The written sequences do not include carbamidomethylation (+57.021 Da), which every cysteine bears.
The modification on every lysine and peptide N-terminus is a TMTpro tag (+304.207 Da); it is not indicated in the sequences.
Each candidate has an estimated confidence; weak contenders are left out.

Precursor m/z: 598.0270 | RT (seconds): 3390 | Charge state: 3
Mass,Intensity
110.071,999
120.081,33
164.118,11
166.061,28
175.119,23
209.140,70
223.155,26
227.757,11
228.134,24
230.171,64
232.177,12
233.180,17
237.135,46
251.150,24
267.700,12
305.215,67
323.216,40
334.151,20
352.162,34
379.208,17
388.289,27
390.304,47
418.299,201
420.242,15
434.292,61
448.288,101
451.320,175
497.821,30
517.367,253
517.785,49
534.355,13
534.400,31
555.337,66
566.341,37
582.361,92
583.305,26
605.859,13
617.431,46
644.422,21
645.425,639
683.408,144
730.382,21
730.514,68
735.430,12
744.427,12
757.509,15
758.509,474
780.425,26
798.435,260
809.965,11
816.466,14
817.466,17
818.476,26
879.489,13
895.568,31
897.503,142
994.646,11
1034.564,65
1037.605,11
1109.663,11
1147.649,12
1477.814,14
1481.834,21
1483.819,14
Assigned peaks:
ion	m/z
y1+	451.320
y2+	582.361
y3+	683.408
y4+	798.435
y5+	897.503
y6+	1034.564
y6++	517.785
y7+	1147.649
b1+	418.299
b2+	517.367
b3+	645.425
b4+	758.509
b5+	895.568
b5++	448.288
b6+	994.646
b6++	497.821
b7+	1109.663
b7++	555.337
b8++	605.859
y1-NH3+	434.292
y4-H2O+	780.425
y5-H2O+	879.489
a1+	390.304
a3+	617.431
a4+	730.514
int(HV-CO)	209.140
int(IH-CO)	223.155
int(VQ)	228.134
int(HV)	237.135
int(IH)	251.150
int(HVD)	352.162
int(QIH)	379.208
immonium H	110.071
tag ion	305.215
Call: LVQIHVDTMK
Chance of being right: 99%
Modified residues: only the fixed ones; Formula: C68[13C]14H140N16[15N]4O21S; Calculated mass: 1791.0574 Da; Mass error: +1.0 ppm; Bonds covered: 9 of 9; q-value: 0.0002; Protein match: Deoxynucleoside triphosphate triphosphohydrolase SAMHD1 (SAMHD1, Q9Y3Z3); Residues: 107-116; Residues whose order the peaks leave open: none

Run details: Taxonomy: Homo sapiens. Experimental condition: material: cells. The digesting enzyme was trypsin. The spectra were recorded with HCD fragmentation.